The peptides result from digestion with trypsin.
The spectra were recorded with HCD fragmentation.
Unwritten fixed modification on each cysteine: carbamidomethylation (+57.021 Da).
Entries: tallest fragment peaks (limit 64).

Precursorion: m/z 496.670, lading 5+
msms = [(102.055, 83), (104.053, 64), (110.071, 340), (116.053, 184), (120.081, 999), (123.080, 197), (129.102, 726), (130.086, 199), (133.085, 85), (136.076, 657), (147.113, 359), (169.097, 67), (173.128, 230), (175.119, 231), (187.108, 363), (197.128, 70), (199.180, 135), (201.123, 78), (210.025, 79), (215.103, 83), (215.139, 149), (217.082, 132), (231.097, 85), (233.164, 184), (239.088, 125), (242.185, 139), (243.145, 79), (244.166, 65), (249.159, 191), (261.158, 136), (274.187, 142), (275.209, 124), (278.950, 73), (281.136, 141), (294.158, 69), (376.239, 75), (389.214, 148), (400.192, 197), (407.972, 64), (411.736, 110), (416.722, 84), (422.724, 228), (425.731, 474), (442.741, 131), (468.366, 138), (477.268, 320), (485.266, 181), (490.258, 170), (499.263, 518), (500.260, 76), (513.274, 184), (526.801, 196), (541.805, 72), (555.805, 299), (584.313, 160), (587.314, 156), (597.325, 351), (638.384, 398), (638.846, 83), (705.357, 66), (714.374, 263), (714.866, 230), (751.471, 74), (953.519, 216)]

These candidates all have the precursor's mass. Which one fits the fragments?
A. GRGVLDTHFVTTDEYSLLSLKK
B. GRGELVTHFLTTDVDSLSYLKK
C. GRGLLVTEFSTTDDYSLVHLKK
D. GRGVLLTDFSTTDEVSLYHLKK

Candidate B: GRGELVTHFLTTDVDSLSYLKK. Ion types: b and y; matched: 2 for A, 15 for B, 3 for C and 2 for D.

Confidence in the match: very high
Annotated peaks: 102.055: immonium E; 110.071: immonium H; 120.081: immonium F; 129.102: y1-18; 130.086: y1-17; 136.076: immonium Y; 147.113: y1; 173.128: int(VT-28); 187.108: int(DV-28); 197.128: int(LT-18); 201.123: int(VT); 215.103: int(DV); 215.139: int(LT); 217.082: int(TD); 233.164: int(FL-28); 242.185: int(LK); 261.158: int(FL); 275.209: y2; 376.239: y6^2; 400.192: b4; 416.722: b8-18^2; 425.731: b8^2; 477.268: y8^2; 485.266: y21^5; 490.258: b9-18^2; 499.263: b9^2; 513.274: b5; 526.801: y9^2; 555.805: b10^2; 584.313: y10^2; 597.325: b11-18^2; 638.384: y5; 705.357: b13-18^2; 714.374: b13^2; 751.471: y6; 953.519: y8